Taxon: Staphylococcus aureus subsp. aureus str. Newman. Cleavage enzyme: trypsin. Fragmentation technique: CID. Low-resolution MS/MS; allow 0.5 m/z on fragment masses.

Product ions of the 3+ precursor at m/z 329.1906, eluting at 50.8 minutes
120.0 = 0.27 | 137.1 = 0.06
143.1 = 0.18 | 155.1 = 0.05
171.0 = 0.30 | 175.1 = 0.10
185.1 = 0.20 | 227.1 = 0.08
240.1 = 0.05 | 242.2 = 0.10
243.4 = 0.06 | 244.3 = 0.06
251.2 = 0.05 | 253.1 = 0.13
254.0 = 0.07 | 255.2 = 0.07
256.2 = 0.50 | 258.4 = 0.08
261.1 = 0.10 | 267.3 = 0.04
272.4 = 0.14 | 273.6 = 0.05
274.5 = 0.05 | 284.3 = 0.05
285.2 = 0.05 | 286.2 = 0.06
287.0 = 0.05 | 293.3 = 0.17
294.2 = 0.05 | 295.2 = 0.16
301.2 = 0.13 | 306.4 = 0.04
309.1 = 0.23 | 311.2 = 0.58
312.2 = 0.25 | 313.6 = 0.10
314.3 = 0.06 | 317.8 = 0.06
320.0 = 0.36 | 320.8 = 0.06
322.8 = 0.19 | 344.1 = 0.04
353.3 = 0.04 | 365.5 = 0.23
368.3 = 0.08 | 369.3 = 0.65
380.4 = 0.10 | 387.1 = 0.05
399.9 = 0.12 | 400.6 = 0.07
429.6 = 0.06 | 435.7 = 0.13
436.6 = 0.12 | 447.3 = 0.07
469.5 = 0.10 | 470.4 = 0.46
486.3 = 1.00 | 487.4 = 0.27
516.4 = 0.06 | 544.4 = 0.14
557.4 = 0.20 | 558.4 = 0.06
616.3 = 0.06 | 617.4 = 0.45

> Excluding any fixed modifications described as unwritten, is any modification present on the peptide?
Yes, the following: a heavy SILAC label on K1 and a heavy SILAC label on R8.

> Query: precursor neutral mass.
984.550 Da, calculated as (m/z − 1.00728) × 3.

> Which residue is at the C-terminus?
Arginine (R)

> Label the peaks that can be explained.
y_1 (185.1) | y_2 (256.2) | y_3 (369.3) | y_4 (516.4) | b_4 (470.4) | b_5 (617.4) | b_5(2+) (309.1) | a_3 (295.2) | imm. F (120.0)

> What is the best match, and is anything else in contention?
K[Label:13C(6)15N(2)]GEFFIAR[Label:13C(6)15N(4)] (high)

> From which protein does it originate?
UPF0637 protein NWMN_0972 (NWMN_0972, A6QFW2), residues 165 to 172.

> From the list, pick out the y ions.
y1, y2, y3 and y4.